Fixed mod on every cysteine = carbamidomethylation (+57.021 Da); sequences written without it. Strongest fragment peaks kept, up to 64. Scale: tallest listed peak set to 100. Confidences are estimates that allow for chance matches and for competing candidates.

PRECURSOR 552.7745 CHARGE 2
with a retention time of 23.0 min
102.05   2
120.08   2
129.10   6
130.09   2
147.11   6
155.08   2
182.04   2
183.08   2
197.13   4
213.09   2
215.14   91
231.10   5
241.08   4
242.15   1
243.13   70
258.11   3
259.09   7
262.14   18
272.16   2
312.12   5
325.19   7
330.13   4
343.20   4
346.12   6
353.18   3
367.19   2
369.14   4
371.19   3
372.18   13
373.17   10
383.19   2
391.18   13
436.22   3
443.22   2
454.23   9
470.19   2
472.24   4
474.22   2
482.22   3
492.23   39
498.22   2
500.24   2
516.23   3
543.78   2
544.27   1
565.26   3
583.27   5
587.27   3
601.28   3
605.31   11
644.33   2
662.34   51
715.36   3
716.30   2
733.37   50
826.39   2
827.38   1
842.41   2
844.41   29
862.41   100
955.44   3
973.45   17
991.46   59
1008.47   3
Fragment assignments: immonium E 102.05; y1-H2O 129.10; y1-NH3 130.09; y1 147.11; TE-H2O internal 213.09; a2 215.14; TE internal 231.10; EE-H2O internal 241.08; AGL internal 242.15; b2 243.13; EAG internal 258.11; EE internal 259.09; y2 262.14; GLT internal 272.16; EEA-H2O internal 312.12; EEA internal 330.13; AGLT internal 343.20; TED internal 346.12; y7(2+) 367.19; EAGL internal 371.19; b3 372.18; y3-H2O 373.17; y3 391.18; b4 443.22; a5 472.24; y4-H2O 474.22; b5-H2O 482.22; y4 492.23; b5 500.24; y5 605.31; y6-H2O 644.33; y6 662.34; y7-H2O 715.36; y7 733.37; y8-H2O 844.41; y8 862.41; y9-H2O 973.45; y9 991.46
Ranked matches: {"IEEAGLTEDK": "high, 99%"}
Mods: none
Elemental formula: C46H77N11O20
Precursor error: -0.2 ppm
Explained intensity: 90%
Cleavages seen: 9 of 9
Order taken from the database: none

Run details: Sample conditions: run type: standard. Fragmentation used: HCD. These are synthetic peptides, not a digest.